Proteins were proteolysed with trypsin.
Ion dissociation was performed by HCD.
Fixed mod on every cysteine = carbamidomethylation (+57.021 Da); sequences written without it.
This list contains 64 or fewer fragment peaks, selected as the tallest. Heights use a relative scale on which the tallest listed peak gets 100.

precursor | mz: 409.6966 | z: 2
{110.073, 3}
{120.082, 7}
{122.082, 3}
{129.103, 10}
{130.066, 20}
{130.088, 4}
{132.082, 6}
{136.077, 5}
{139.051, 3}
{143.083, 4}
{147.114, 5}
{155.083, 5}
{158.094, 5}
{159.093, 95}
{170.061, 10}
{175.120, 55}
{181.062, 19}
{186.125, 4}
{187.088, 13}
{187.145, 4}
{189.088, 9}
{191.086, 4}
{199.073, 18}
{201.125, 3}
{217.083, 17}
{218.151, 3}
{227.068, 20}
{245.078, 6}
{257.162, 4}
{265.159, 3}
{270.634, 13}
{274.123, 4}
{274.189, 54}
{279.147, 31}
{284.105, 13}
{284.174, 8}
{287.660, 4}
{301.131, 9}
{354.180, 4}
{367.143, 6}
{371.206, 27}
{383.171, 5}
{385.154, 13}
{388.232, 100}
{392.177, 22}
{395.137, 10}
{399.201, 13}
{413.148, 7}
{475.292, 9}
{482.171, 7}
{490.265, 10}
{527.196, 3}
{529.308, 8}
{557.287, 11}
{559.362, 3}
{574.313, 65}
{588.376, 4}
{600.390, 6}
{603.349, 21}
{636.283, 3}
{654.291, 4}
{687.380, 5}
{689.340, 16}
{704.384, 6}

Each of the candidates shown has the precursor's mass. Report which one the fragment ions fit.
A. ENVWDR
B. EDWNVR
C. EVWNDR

B, which is EDWNVR. Count of matched b and y ions: 2 for A, 7 for B and 2 for C.

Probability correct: 99%
Peaks accounted for: 158.094 y1-NH3; 159.093 imm. W; 175.120 y1; 217.083 a2; 227.068 b2-H2O; 245.078 b2; 257.162 y2-NH3; 274.189 y2; 279.147 y4-NH3^2; 287.660 y4^2; 301.131 internal WN; 371.206 y3-NH3; 388.232 y3; 413.148 b3-H2O; 527.196 b4-H2O; 557.287 y4-NH3; 574.313 y4; 689.340 y5